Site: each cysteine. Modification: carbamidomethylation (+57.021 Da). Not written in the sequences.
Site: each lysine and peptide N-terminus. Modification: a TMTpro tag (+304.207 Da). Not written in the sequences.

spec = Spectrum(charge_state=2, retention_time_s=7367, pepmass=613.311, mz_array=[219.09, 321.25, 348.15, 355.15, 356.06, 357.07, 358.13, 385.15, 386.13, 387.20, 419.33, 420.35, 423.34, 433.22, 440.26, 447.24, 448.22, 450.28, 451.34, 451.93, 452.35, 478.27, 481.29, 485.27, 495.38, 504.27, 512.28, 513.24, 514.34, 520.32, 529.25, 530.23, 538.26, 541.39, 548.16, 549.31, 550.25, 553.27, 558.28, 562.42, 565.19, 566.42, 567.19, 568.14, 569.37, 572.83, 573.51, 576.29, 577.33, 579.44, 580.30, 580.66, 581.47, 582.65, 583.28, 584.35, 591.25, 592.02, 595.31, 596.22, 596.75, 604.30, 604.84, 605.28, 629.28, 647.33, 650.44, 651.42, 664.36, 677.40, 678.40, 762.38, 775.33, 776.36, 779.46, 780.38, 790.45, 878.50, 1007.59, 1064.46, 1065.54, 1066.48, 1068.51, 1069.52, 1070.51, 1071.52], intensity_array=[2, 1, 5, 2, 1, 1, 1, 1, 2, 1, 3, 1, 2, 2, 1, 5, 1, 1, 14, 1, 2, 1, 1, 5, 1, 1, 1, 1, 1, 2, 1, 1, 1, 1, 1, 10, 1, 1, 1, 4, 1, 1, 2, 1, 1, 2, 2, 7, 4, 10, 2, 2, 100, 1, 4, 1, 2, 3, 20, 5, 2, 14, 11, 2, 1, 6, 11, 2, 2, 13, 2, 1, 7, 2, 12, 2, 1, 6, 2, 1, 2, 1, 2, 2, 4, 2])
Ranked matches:
- QEDIM(ox)NR - 0.90
Elemental formula: C43[13C]7H85N13[15N]2O18S
Calculated monoisotopic mass: 1224.6093 Da
Bonds covered: 2 of 6
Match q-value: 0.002
Species: Homo sapiens
Observed mass: 1224.607 Da
Residues whose order the peaks leave open: Q1-E2, I4-R7
Marked peaks: 419.33 y(3)-17 | 549.31 y(4) | 550.25 y(4) M+1 | 562.42 b(2) | 604.30 parent-18^2 | 647.33 y(5)-17 | 677.40 b(3) | 678.40 b(3) M+1 | 775.33 y(6)-18 | 776.36 y(6)-18 M+1

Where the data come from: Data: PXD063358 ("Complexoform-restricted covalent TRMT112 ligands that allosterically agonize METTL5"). The sample analysed here came from Homo sapiens. Sample conditions: strain: Ramos; material: cells; extract: streptavidin enrichment of probe-labelled proteins (protein-directed ABPP); method: TMT multiplex, MS3, Orbitrap; multiplexed conditions: DMSO or competitors FWG-1A, FWG-1B, FWG-2A, FWG-2B (50 µM, 3 h) followed by alkyne probes FWG-3A, FWG-3B, FWG-4A, FWG-4B (10 µM, 1 h); fraction: 02. enzyme=trypsin. Fragmentation was carried out by CID. MS2 resolution: low (0.5 m/z tolerance).